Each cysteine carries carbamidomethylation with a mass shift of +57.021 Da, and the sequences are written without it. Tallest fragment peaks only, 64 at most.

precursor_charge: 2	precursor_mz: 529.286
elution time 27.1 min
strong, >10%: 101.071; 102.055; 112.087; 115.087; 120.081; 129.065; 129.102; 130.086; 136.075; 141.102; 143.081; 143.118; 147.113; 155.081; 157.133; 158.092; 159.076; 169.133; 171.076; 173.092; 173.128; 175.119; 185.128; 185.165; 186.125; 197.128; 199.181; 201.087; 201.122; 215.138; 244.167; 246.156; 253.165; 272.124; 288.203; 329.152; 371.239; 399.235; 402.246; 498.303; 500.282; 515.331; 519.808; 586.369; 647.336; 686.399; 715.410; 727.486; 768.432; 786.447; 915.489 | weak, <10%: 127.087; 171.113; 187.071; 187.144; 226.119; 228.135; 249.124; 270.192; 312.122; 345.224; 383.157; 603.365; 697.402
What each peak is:
y1 175.119
y4 402.246
b2 143.081
y8 786.447
a2 115.087
y7 715.410
y6 586.369
b3 272.124
E immonium 102.055
y5 515.331
y5-NH3 498.303
y1-NH3 158.092
y9 915.489
y2 246.156
y8-H2O 768.432
R-NH3 immonium 112.087
GVA internal 228.135
y3 345.224
y7-H2O 697.402
Interpretation: AAEAEALGVAR [0.99]
Molecular formula: C44H76N14O16; Monoisotopic mass: 1056.5564 Da; Matched intensity: 37%; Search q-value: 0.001

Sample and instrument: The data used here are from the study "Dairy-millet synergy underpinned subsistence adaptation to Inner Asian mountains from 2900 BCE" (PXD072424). Conditions of this sample: organism: Homo sapiens; material: dental calculus; extract: EDTA demineralization, FASP tryptic digest. Enzyme: trypsin. The experiment used Q Exactive HF as its mass spectrometer.